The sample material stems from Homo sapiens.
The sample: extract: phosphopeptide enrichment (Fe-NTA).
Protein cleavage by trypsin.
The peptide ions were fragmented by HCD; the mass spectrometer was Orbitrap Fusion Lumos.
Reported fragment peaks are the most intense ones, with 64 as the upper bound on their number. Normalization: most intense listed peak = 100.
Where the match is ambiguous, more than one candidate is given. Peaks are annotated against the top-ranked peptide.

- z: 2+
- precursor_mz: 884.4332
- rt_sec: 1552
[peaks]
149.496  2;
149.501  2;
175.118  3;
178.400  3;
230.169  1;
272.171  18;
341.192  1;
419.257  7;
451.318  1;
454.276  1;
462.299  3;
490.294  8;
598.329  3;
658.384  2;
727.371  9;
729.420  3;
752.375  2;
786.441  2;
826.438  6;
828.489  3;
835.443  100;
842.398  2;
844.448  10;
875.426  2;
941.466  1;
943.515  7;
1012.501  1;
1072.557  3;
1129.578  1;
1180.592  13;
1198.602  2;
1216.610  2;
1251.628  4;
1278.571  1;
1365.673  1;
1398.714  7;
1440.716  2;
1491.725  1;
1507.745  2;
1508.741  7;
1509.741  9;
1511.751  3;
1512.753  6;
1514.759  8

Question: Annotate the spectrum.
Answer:
175.118  y1
272.171  y2
341.192  y3-H3PO4
419.257  b1
454.276  y4-H3PO4
462.299  a2
490.294  b2
598.329  y6-H3PO4
658.384  b4
727.371  y7-H3PO4
729.420  b5
828.489  b6
835.443  prec-H3PO4++
842.398  y8-H3PO4
875.426  prec-H2O++
941.466  y9-H3PO4
943.515  b7
1012.501  y10-H3PO4
1072.557  b8
1129.578  b9
1180.592  y12-H3PO4
1198.602  b10-H2O
1216.610  b10
1251.628  y13-H3PO4
1278.571  y12
1398.714  b12-H3PO4

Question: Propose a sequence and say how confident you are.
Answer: (tmtpro)-NAPAAVDEGSIS(ph)PR, 99%

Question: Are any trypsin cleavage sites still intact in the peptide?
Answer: No missed cleavages.

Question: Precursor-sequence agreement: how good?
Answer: With a calculated m/z of 884.4335, the error comes to -0.4 ppm.